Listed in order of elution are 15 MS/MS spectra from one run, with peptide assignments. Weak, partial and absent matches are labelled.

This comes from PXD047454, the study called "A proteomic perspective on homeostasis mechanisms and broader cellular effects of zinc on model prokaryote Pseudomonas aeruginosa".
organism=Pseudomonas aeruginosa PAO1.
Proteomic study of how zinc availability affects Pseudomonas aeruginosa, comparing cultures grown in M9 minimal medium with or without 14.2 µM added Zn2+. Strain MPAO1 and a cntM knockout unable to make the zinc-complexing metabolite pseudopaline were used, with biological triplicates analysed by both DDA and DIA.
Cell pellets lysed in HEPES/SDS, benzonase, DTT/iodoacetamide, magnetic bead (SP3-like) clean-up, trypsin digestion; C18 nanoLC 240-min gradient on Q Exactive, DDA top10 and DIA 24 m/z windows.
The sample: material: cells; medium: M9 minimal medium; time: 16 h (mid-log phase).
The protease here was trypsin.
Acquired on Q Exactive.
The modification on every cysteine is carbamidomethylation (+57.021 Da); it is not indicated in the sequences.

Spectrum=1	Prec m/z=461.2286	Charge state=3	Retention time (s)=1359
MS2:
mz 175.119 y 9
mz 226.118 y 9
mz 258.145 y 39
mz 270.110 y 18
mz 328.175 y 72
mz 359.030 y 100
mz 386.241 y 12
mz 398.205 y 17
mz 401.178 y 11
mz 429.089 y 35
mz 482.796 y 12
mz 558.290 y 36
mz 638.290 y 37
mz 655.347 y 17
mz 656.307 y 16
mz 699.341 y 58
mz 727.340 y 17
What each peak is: 328.175 = y7²⁺, 699.341 = a7, 258.145 = y3, 638.290 = b6-H2O, 558.290 = y6, 270.110 = int. PGD, 655.347 = y7, 727.340 = b7, 398.205 = y9-H2O²⁺, 656.307 = b6, 386.241 = y4, 401.178 = b3, 226.118 = int. APG
First choice: DERPASAPGDKPAA
Assignment confidence: fairly high
Could also be: none
Formula: C57H92N18O22 | Calculated mass: 1380.6634 Da | Explained intensity: 70% | Observed mass: 1380.664 Da | Peptide ends: one end was not made by the enzyme | Stretches of unproven order: D1-R3, P4-S6, G9-D10, P12-A14

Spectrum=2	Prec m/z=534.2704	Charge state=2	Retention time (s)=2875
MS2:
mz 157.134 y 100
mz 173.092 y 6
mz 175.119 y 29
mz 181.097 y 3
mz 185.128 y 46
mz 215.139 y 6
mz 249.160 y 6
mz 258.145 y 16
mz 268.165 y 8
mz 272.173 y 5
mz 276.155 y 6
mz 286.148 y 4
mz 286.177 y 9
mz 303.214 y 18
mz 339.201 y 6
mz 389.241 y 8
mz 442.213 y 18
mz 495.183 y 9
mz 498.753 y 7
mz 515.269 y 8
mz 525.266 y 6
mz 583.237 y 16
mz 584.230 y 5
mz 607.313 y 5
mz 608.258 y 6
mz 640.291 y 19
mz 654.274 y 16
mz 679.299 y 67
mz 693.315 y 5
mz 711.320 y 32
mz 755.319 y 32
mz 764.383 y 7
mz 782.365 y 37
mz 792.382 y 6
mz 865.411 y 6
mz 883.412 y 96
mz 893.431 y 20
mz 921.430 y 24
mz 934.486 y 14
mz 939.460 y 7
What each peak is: 157.134 = a2, 883.412 = y9, 679.299 = b8, 185.128 = b2, 782.365 = y8, 711.320 = y7, 921.430 = b10, 893.431 = a10, 640.291 = y6, 442.213 = y9²⁺, 258.145 = y2-H2O, 286.177 = b3, 268.165 = b3-H2O, 389.241 = y3, 498.753 = y10²⁺, 792.382 = b9, 525.266 = precursor-H2O²⁺, 173.092 = int. TA, 215.139 = int. LT, 276.155 = y2, 865.411 = y9-H2O, 339.201 = b4-H2O, 693.315 = y7-H2O
First choice: ALTAAGGDIEK plus a sodium ion in place of a proton (+21.982 Da), site not determined
Assignment confidence: fairly high
Could also be: none
Observed mass: 1066.526 Da

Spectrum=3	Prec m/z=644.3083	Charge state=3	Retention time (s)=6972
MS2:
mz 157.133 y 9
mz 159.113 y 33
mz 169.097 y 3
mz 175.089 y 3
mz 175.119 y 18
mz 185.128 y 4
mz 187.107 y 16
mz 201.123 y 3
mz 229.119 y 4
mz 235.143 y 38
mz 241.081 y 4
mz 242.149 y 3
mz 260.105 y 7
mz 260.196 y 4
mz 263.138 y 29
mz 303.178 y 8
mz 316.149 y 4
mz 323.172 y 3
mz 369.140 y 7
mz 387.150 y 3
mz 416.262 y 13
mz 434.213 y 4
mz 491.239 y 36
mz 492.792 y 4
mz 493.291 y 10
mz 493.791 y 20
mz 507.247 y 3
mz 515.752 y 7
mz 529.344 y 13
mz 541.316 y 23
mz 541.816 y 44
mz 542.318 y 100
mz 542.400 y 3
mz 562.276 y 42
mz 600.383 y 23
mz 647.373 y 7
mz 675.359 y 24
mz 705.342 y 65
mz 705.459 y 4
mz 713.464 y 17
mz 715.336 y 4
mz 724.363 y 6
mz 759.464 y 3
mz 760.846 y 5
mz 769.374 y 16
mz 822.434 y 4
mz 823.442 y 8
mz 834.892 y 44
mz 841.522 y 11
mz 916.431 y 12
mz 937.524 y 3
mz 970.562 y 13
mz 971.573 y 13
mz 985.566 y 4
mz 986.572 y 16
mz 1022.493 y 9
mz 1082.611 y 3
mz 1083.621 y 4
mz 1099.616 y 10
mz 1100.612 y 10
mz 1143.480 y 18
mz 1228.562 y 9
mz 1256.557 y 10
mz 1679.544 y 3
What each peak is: 705.342 = y15²⁺, 834.892 = y17²⁺, 562.276 = y6, 235.143 = a2, 491.239 = y5, 263.138 = b2, 675.359 = y7, 175.119 = y1, 1143.480 = b11, 769.374 = y16²⁺, 916.431 = y18²⁺, 1256.557 = b12, 1228.562 = a12, 157.133 = int. IA-CO, 260.105 = int. MQ, 434.213 = y4, 185.128 = int. IA, 242.149 = int. IAG, 169.097 = int. PA
First choice: VYMQPASEGTGIIAGGAMR with a sodium ion in place of a proton (+21.982 Da); the site is not settled
Assignment confidence: fairly high
Could also be: none
Observed mass: 1929.903 Da

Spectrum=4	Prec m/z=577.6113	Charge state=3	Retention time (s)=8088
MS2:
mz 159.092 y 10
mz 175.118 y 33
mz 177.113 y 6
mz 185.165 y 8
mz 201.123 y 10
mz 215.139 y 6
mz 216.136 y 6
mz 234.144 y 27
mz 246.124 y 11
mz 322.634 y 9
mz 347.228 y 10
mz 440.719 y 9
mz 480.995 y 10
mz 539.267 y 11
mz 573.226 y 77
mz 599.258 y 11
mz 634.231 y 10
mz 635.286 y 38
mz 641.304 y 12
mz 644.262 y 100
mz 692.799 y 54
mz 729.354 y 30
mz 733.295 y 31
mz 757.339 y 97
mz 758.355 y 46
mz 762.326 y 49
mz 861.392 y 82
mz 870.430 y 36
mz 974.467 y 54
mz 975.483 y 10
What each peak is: 644.262 = b6, 757.339 = b7, 861.392 = y7, 573.226 = b5, 692.799 = b12²⁺, 974.467 = y8, 762.326 = y6, 635.286 = b11²⁺, 870.430 = b8, 729.354 = a7, 234.144 = y2, 539.267 = y14³⁺, 599.258 = y5, 201.123 = int. LS, 347.228 = y3, 322.634 = b6²⁺, 216.136 = y2-H2O
First choice: DRGEDALIVYDDLSK plus a sodium ion in place of a proton (+21.982 Da), site not determined
Assignment confidence: fairly high
Could also be: none
Observed mass: 1729.812 Da

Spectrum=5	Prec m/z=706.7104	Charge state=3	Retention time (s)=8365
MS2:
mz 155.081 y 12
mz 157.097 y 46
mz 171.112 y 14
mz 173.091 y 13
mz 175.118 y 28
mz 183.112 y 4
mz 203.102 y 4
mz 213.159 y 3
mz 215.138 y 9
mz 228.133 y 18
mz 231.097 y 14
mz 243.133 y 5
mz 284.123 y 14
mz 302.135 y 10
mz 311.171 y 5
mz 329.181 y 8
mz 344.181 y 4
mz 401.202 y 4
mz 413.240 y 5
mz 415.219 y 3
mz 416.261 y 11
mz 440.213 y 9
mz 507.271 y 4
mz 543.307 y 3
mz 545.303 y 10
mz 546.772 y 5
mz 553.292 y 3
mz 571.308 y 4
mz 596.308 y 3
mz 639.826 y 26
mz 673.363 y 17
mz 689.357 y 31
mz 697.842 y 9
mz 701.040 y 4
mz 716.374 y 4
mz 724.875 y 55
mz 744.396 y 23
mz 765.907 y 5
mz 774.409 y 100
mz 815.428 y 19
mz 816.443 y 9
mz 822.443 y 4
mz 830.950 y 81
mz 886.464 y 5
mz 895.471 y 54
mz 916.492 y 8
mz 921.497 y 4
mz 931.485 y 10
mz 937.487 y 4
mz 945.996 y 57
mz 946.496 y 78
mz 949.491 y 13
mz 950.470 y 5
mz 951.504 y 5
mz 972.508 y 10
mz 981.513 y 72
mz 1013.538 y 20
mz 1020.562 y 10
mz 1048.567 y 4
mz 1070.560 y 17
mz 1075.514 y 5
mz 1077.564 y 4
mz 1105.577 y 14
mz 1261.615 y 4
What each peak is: no assignments
First choice: not identified
Observed mass: 2117.109 Da

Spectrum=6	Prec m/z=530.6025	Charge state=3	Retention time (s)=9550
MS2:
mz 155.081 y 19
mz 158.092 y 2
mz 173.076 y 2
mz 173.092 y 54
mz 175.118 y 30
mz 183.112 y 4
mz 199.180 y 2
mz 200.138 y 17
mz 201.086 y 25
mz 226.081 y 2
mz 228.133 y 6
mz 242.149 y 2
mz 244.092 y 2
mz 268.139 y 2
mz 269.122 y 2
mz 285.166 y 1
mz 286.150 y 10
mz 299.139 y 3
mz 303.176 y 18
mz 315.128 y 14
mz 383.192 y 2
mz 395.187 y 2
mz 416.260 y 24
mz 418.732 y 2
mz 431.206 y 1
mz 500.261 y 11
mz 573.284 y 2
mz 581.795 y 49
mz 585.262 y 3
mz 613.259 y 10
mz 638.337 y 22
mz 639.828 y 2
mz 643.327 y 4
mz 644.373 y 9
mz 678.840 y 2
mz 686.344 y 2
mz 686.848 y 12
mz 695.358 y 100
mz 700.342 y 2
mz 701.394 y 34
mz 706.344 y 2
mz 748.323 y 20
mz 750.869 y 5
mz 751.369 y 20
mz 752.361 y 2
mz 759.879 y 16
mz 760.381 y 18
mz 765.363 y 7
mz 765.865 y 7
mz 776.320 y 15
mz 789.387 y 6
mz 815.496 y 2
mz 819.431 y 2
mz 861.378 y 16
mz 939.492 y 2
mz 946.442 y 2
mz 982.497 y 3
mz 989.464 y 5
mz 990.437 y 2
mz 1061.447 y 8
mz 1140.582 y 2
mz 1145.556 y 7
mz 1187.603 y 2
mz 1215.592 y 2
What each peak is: no assignments
First choice: none found
Observed mass: 1588.786 Da

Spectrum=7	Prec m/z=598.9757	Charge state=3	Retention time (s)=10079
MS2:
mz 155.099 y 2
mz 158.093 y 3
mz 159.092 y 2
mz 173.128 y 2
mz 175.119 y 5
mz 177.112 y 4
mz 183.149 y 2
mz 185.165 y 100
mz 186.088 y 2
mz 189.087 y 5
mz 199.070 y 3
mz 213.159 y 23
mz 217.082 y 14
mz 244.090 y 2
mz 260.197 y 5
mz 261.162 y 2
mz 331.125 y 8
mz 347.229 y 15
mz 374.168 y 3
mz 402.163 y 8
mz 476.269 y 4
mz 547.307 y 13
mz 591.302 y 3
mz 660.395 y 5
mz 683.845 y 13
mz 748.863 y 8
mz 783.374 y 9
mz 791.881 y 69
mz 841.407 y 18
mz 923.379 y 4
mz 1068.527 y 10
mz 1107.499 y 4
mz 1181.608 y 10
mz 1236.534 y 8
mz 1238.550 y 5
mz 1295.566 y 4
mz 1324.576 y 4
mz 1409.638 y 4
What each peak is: 185.165 = a2, 791.881 = y14²⁺, 213.159 = b2, 841.407 = y15²⁺, 347.229 = y3, 217.082 = int. SE, 683.845 = y12²⁺, 547.307 = y5, 1068.527 = y9, 1181.608 = y10, 783.374 = y14-NH3²⁺, 402.163 = int. SENA, 331.125 = int. SEN, 660.395 = y6, 189.087 = int. SE-CO, 260.197 = y2, 476.269 = y4, 591.302 = y10²⁺, 158.093 = int. NA-CO, 199.070 = int. SE-H2O, 186.088 = int. NA
First choice: LVSENALEEQLAESLK + a sodium ion in place of a proton (+21.982 Da) (site open)
Assignment confidence: fairly high
Could also be: none
Observed mass: 1793.905 Da

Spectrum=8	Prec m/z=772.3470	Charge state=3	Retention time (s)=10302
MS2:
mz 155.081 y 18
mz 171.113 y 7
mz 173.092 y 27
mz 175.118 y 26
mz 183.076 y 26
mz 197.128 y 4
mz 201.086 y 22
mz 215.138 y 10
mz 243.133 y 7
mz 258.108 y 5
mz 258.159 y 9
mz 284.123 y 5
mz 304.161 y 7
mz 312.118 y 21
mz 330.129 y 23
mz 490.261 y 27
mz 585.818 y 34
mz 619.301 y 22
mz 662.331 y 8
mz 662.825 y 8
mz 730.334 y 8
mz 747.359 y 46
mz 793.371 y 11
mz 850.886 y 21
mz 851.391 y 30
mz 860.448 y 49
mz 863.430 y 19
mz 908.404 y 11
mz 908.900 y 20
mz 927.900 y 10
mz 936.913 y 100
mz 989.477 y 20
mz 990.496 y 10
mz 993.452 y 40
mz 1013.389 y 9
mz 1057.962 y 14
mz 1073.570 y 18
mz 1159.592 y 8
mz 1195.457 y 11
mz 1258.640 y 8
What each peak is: 936.913 = y17²⁺, 860.448 = y7, 747.359 = y6, 993.452 = y18²⁺, 851.391 = y15²⁺ 13C, 490.261 = y4, 173.092 = a2, 175.118 = y1, 183.076 = b2-H2O, 330.129 = b3, 201.086 = b2, 619.301 = y5, 312.118 = b3-H2O, 850.886 = y15²⁺, 989.477 = y8, 908.900 = y16²⁺ 13C, 1057.962 = y19²⁺, 793.371 = y14²⁺, 1195.457 = b12-H2O, 908.404 = y16²⁺, 215.138 = int. EL-CO, 927.900 = y17-H2O²⁺, 1159.592 = y10, 730.334 = y6-NH3, 243.133 = int. EL, 304.161 = y2, 171.113 = int. LG, 258.108 = int. QE
First choice: EAELGDDFDAAGLELQESVER + a sodium ion in place of a proton (+21.982 Da) (site open)
Assignment confidence: fairly high
Could also be: none
Observed mass: 2314.019 Da

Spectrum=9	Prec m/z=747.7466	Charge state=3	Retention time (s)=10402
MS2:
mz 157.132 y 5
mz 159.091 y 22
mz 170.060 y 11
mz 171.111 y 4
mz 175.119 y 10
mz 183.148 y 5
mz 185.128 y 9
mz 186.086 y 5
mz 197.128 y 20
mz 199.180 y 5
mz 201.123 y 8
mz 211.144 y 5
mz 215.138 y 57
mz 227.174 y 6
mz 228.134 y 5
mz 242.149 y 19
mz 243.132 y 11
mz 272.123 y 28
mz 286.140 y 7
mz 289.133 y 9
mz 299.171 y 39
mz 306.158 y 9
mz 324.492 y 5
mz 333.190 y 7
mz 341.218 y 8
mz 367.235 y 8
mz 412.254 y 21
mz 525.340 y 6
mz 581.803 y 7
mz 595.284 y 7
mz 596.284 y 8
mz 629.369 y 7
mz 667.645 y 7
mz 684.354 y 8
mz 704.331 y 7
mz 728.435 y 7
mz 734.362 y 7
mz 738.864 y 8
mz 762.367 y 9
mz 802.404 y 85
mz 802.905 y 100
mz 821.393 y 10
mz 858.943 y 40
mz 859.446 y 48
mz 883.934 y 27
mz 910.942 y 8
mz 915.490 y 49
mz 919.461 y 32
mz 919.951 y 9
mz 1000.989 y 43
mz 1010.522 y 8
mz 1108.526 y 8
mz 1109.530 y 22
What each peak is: 802.905 = y16²⁺ 13C, 802.404 = y16²⁺, 915.490 = y18²⁺, 859.446 = y17²⁺ 13C, 858.943 = y17²⁺, 299.171 = b3, 412.254 = b4, 175.119 = y1, 185.128 = b2, 341.218 = int. NIL, 728.435 = y7, 629.369 = y6, 525.340 = b5, 157.132 = a2
First choice: LANILIPVPEAASSDVIQAAAR with a sodium ion in place of a proton (+21.982 Da) (unlocalised)
Assignment confidence: low
Could also be: none
Observed mass: 2240.218 Da

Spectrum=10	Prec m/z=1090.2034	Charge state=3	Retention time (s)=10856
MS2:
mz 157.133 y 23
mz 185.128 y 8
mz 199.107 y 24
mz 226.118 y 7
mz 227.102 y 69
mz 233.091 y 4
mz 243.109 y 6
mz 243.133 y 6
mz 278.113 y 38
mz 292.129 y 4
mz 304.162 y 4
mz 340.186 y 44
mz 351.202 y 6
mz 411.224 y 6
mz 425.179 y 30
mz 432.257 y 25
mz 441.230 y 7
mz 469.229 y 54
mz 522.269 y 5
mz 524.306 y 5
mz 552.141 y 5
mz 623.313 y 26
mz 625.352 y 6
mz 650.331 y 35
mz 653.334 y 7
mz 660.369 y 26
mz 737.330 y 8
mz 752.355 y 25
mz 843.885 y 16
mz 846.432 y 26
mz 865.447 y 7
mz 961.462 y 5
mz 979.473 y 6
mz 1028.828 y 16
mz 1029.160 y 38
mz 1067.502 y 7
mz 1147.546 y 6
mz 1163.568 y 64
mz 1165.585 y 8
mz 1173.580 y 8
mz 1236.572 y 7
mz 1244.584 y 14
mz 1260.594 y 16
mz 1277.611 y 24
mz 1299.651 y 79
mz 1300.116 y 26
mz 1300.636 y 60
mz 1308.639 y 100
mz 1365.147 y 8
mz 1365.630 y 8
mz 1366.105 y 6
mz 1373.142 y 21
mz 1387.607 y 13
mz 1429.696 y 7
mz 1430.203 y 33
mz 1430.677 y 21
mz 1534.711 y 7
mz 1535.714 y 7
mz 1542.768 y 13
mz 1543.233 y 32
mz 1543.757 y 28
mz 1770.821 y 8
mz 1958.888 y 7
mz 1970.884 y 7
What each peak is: 1299.651 = y11, 340.186 = int. LPE, 1029.160 = y27³⁺ 13C, 650.331 = y11²⁺, 660.369 = y5, 846.432 = y7, 432.257 = y3, 157.133 = a2, 1373.142 = y24²⁺, 1028.828 = y27³⁺, 185.128 = b2, 1429.696 = y25²⁺, 411.224 = b4, 961.462 = y8, 524.306 = b5
First choice: ALPELEPSSVFSSYQVNVPQIDADIDREK and a sodium ion in place of a proton (+21.982 Da), position not fixed by the fragments
Assignment confidence: low
Could also be: none
Observed mass: 3267.588 Da

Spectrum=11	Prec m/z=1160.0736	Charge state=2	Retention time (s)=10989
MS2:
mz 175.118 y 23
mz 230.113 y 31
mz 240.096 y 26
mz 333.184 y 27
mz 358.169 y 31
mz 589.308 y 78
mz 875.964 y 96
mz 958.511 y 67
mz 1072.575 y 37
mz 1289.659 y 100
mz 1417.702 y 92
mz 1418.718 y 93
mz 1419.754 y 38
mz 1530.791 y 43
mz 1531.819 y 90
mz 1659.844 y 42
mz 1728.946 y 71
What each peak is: 1289.659 = y11, 1417.702 = y12, 589.308 = y5, 958.511 = y8, 1530.791 = y13, 1659.844 = y14, 230.113 = b2, 358.169 = b3, 333.184 = y3, 175.118 = y1
First choice: TQQATEEIQSMIQQLQQGTR isolated at M+1
Assignment confidence: high
Could also be: none
Formula: C94H160N30O36S | Calculated mass: 2317.1332 Da | Explained intensity: 54% | Observed mass: 2318.133 Da (M+1 peak) | Stretches of unproven order: T1-Q2, A4-E6, S10-I12, Q13-L15, G18-T19

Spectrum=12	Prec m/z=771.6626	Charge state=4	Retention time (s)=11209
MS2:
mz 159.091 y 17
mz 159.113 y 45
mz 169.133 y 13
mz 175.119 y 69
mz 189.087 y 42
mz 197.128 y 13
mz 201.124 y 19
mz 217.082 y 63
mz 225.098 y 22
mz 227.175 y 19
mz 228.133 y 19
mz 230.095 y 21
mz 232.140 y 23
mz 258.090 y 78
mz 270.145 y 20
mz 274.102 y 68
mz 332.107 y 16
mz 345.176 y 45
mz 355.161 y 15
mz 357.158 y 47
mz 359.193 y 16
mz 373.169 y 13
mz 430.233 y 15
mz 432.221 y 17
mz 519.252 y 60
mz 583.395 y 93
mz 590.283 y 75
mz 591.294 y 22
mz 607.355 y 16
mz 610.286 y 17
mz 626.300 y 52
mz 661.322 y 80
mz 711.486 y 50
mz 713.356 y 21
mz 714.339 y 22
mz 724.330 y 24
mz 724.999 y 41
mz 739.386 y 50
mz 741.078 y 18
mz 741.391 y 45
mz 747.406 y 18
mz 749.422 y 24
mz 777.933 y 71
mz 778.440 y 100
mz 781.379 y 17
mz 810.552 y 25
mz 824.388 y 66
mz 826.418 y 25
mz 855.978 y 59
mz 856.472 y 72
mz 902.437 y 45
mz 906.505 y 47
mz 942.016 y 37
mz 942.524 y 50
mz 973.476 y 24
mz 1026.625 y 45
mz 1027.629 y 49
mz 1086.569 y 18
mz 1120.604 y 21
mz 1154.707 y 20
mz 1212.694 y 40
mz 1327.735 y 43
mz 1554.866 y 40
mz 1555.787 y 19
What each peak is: 778.440 = y14²⁺ 13C, 583.395 = y5, 777.933 = y14²⁺, 175.119 = y1, 274.102 = b3, 217.082 = b2, 855.978 = y16²⁺, 942.524 = y18²⁺ 13C, 711.486 = y6, 1027.629 = y9 13C, 906.505 = y17²⁺, 357.158 = int. PCV, 345.176 = a4, 1026.625 = y9, 1327.735 = y11, 189.087 = a2, 1212.694 = y10, 1554.866 = y14, 942.016 = y18²⁺, 826.418 = b9-H2O, 810.552 = y7, 749.422 = y13²⁺, 228.133 = int. GGL, 159.091 = imm. W, 359.193 = int. SSLA, 355.161 = b4-H2O, 373.169 = b4
First choice: SEGVSSLALPCVATGVGGLDWSEVKPLVVR isolated at M+1
Assignment confidence: high
Could also be: none
Formula: C136H224N36O43S | Calculated mass: 3081.6169 Da | Explained intensity: 51% | Observed mass: 3082.621 Da (M+1 peak) | Stretches of unproven order: S1-E2, S5-V12, G15-V16, G18-L19, S22-E23, P26-V29

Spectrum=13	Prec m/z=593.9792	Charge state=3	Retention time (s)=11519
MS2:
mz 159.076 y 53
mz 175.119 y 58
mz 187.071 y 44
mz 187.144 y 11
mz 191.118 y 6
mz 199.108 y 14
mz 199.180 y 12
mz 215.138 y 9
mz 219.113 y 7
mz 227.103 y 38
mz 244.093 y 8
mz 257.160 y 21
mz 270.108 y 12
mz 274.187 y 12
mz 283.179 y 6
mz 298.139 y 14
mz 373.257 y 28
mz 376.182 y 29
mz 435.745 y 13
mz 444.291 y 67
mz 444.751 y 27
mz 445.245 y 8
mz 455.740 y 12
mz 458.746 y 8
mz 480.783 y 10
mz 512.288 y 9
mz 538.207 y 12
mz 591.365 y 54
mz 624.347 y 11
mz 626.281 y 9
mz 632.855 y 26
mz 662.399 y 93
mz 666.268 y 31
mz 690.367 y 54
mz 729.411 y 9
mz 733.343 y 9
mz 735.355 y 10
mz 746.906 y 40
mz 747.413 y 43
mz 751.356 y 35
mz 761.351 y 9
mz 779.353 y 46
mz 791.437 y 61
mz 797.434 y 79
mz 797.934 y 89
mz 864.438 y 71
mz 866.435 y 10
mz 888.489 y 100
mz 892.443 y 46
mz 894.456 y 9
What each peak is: 888.489 = y8, 662.399 = y6, 797.934 = y14²⁺ 13C, 797.434 = y14²⁺, 864.438 = a8, 444.291 = y4, 791.437 = y7, 175.119 = y1, 591.365 = y5, 690.367 = y12²⁺, 159.076 = a2, 779.353 = b7, 892.443 = b8, 187.071 = b2, 747.413 = y13²⁺ 13C, 746.906 = y13²⁺, 227.103 = int. PE, 751.356 = a7, 666.268 = b6, 373.257 = y3, 444.751 = y8²⁺, 257.160 = y2-NH3, 298.139 = int. PEA, 199.108 = int. PE-CO, 435.745 = y8-H2O²⁺, 274.187 = y2, 538.207 = b5, 270.108 = b3-H2O, 187.144 = int. TL-CO, 761.351 = b7-H2O, 215.138 = int. TL, 219.113 = int. AF, 191.118 = int. AF-CO
First choice: GETLDQLLPEAFAVVR with a sodium ion in place of a proton (+21.982 Da); the site is not settled
Assignment confidence: fairly high
Could also be: none
Observed mass: 1778.916 Da

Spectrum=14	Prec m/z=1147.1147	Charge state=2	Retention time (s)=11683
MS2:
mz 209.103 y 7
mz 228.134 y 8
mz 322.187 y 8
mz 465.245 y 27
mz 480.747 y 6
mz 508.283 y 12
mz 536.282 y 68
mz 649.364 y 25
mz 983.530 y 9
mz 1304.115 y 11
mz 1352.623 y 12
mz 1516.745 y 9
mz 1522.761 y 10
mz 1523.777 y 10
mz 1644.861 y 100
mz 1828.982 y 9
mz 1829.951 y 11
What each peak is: 1644.861 = y14, 536.282 = b5, 465.245 = b4, 649.364 = b6, 1828.982 = y16, 983.530 = y17²⁺, 322.187 = int. HAI, 209.103 = int. HA
First choice: DLVHAIPYYAIQQGLLTVEK plus a sodium ion in place of a proton (+21.982 Da), site not determined
Assignment confidence: low
Could also be: none
Observed mass: 2292.215 Da

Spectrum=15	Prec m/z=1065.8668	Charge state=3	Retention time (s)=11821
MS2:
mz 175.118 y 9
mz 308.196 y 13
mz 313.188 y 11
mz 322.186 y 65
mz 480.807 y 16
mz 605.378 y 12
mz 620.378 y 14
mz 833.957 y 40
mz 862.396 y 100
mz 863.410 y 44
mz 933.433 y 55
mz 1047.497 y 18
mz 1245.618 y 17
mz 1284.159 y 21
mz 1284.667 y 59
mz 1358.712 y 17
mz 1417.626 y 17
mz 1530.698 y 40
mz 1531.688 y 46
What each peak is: 862.396 = y8, 322.186 = y2, 1284.667 = y24²⁺ 13C, 933.433 = y9, 1530.698 = b14, 1284.159 = y24²⁺, 1245.618 = y12, 1358.712 = y13, 1417.626 = b13, 620.378 = int. PPIIAQ, 308.196 = int. LPP, 313.188 = int. IAQ, 175.118 = y1
First choice: AANEGWPINAQNELPPIIAQLAPGEAADFR and a sodium ion in place of a proton (+21.982 Da), position not fixed by the fragments
Assignment confidence: low
Could also be: none
Observed mass: 3194.579 Da